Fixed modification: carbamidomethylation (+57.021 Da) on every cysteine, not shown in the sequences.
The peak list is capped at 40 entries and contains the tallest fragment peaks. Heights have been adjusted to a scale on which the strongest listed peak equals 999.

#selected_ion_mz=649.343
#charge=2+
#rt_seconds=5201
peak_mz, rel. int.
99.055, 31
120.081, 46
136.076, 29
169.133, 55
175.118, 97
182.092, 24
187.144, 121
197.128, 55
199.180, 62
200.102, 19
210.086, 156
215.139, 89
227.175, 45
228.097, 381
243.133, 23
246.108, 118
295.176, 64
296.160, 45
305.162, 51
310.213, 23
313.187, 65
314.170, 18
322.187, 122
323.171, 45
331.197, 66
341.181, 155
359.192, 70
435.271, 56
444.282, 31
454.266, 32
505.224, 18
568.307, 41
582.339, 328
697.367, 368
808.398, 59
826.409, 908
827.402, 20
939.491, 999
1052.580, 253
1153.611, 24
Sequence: GSTLLEDFIFR, probability 0.99
PTMs: none; Molecular formula: C60H92N14O18; Calculated mass: 1296.6714 Da; Matched intensity: 87%; Cleavages seen: 8 of 10; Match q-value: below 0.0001; Source protein: Catalase (SMACR_06468, A0A8S8ZN54); Position in protein: 75-85; Protein's organism: Sordaria macrospora
Peak assignments: {"imm F": 120.081, "y1": 175.118, "int(TL-CO)": 187.144, "int(TL-H2O)": 197.128, "int(LL-CO)": 199.180, "int(TL)": 215.139, "int(LL)": 227.175, "b3-H2O": 228.097, "int(LE)": 243.133, "b3": 246.108, "y2-NH3": 305.162, "y2": 322.187, "a4": 331.197, "b4-H2O": 341.181, "b4": 359.192, "y3": 435.271, "b5-H2O": 454.266, "y9-H2O(2+)": 568.307, "y4": 582.339, "y5": 697.367, "y6-H2O": 808.398, "y6": 826.409, "y7": 939.491, "y8": 1052.580}

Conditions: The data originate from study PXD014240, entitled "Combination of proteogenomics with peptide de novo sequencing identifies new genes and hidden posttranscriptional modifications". Origin (species): Sordaria macrospora. Sample details: strain: R19027 (wild type); genotype: wild type; genome: PRJNA391581; material: mycelium; time: 7 days; medium: BMM liquid medium; method: trypsin digestion, pH 8. Digested with trypsin.